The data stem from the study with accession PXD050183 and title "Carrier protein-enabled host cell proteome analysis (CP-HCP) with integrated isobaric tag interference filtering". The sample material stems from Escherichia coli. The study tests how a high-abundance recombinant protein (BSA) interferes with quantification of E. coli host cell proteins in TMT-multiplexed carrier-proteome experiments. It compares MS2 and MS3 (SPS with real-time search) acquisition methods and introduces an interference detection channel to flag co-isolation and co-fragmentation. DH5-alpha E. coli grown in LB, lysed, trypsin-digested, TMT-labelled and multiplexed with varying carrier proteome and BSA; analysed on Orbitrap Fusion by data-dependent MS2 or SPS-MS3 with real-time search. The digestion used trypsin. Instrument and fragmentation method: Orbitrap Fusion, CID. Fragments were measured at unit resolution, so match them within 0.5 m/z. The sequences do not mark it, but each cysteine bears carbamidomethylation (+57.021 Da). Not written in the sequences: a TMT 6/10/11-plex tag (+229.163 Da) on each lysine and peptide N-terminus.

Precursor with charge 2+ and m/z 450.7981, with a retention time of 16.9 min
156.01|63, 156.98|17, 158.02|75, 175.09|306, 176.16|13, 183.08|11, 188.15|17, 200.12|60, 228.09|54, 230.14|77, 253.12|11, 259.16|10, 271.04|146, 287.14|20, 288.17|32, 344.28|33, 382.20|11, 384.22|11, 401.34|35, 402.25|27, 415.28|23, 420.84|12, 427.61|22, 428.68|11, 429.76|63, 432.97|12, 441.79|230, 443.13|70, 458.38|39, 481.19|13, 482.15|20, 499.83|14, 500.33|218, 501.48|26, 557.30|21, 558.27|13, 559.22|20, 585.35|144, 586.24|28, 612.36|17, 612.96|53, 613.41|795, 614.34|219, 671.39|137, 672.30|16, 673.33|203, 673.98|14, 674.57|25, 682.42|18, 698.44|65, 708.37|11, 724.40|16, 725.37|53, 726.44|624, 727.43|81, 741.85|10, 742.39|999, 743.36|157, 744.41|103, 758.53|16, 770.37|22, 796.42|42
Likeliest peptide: GGVGILR
Assignment confidence: high
Modified residues: only the fixed ones
Monoisotopic mass: 899.5755 Da
Error: +6.8 ppm
Intensity explained: 53%
Cleavages seen: 6 of 6
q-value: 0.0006
Species: Escherichia coli
Marked peaks: 613.41: b5 | 726.44: b6 | 175.09: y1 | 441.79: parent-H2O++ | 614.34: y6 | 500.33: b4 | 585.35: a5 | 727.43: b6 isotope | 158.02: y1-NH3 | 443.13: b3 | 698.44: a6 | 458.38: y4 | 401.34: y3 | 344.28: b2 | 288.17: y2 | 501.48: b4 isotope | 415.28: a3 | 557.30: y5